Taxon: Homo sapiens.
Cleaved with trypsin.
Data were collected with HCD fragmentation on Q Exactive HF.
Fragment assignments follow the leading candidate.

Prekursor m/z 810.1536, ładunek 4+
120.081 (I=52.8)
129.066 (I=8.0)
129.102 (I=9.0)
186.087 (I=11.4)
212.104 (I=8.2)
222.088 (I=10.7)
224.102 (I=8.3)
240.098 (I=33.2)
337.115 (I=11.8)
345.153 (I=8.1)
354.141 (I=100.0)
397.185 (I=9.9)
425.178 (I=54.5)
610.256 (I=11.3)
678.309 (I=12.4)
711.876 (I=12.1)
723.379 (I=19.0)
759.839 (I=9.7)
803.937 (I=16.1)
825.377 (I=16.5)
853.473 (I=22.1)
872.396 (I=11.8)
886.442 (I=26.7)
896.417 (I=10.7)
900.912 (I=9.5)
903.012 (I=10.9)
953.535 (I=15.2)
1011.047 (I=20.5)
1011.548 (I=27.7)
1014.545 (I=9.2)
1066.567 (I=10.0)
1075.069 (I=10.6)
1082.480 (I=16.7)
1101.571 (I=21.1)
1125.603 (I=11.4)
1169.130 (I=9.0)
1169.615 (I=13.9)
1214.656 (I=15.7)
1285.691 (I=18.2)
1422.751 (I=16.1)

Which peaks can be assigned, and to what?
immonium F 120.081
int(GA) 129.066
int(NA) 186.087
a2 212.104
b2-H2O 222.088
b2 240.098
b3-NH3 337.115
b3 354.141
a4 397.185
b4 425.178
b6 610.256
y13²⁺ 711.876
y7 723.379
y15²⁺ 803.937
y16²⁺ 853.473
y8 886.442
y17²⁺ 903.012
y18²⁺ 953.535
y19²⁺ 1011.047
y19²⁺ 13C 1011.548
y9 1014.545
y20-NH3²⁺ 1066.567
y20²⁺ 1075.069
y10 1101.571
y21²⁺ 1125.603
y11 1214.656
y12 1285.691
y13 1422.751

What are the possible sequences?
(pyro)-QQNAQGGFSSTQDTVVALHALSKYGAATFTR [99%]

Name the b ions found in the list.
b2, b3, b4 and b6.

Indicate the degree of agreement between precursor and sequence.
The mass error is +0.1 ppm, as the calculated m/z is 810.1535.

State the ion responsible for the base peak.
The signal at m/z 354.141 corresponds to b3, namely the first 3 residues (QQN), charge 1+.